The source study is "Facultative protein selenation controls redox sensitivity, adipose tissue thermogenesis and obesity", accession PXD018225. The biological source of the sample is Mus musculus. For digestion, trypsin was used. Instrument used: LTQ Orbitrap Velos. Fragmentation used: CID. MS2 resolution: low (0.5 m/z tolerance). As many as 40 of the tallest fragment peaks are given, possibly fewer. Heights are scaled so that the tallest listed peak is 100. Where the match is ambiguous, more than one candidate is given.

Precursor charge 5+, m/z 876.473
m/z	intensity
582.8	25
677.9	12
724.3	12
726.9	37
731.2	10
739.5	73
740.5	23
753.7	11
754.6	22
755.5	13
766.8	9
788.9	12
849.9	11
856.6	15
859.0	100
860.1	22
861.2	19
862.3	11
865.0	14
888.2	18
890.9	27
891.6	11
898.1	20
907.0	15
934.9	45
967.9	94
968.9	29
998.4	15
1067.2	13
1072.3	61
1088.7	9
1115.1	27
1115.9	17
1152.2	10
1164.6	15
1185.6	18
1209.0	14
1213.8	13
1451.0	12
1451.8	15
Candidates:
#1 (tmt)-IPQEPRPSPEGDPSPPPPPTPMSALVPDTPPDTPPALK(tmt), probability 90%
Modified residues: a TMT 6/10/11-plex tag on the N-terminus and a TMT 6/10/11-plex tag on K38; Bond coverage: 7 of 37; Protein: MAP7 domain-containing protein 1 (Map7d1, A2AJI0); Taxon: Mus musculus; Measured neutral mass: 4377.329 Da; Order taken from the database: I1-D12, P13-S14, P15-T20, P21-L25, P27-T29, P30-T33, P34-K38
Assignments: 582.8 [y9^2] | 739.5 [y12^2] | 754.6 [y5] | 755.5 [y5 iso1] | 766.8 [b12^2] | 788.9 [y13^2] | 859.0 [b14^2] | 1152.2 [b20^2] | 1164.6 [y9]